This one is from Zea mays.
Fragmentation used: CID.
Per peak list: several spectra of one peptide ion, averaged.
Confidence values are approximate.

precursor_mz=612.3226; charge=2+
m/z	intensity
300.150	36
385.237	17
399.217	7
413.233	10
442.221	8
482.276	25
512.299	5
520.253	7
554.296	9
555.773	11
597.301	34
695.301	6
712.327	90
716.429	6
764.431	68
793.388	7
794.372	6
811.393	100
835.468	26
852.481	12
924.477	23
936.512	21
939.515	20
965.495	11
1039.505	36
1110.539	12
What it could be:
1. LADIVDN[Deamidated]GHLR, firm, 99%
Mods: deamidation on N7; Theoretical neutral mass: 1222.6306 Da; Order taken from the database: G8-R11
Fragment assignments:
ion	m/z
b3	300.150
a4	385.237
internal-ADIV	399.217
b4	413.233
y4	482.276
b5	512.299
y9^2+	520.253
y10^2+	555.773
y5	597.301
y6-NH3	695.301
y6	712.327
y7-H2O	793.388
y7-NH3	794.372
y7	811.393
y8	924.477
y9	1039.505
y10	1110.539